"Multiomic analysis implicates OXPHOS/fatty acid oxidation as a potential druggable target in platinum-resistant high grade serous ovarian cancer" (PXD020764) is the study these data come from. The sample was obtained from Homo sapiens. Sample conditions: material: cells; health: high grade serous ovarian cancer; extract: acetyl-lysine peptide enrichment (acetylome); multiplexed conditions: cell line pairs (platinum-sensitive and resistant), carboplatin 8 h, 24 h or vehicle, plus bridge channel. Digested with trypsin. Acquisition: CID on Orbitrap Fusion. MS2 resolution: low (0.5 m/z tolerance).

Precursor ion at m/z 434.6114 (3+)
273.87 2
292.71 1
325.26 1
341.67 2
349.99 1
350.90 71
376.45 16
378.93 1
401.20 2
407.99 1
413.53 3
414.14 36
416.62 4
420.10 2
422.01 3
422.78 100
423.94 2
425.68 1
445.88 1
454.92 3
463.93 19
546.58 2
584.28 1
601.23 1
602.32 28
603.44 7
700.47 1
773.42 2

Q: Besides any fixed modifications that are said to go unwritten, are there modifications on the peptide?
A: Yes. What should be reported: a TMT 6/10/11-plex tag on the N-terminus, acetylation on K7 and a TMT 6/10/11-plex tag on K8.

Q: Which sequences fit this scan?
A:
- (tmt)-AVTTPGK(ac)K(tmt) - very strong, 99%

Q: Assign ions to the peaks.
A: 376.45 (y1), 273.87 (y2++), 350.90 (y4++), 401.20 (y5++), 602.32 (b4), 463.93 (b7++), 454.92 (b7-H2O++)

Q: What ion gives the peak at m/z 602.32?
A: m/z 602.32 corresponds to b4, i.e. the first 4 residues (AVTT), charge 1+.

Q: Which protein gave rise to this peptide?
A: Nucleolin (NCL, P19338), residues 103 to 110.

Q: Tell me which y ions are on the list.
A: y1, y2, y4 and y5.

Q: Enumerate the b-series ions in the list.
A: b4 and b7.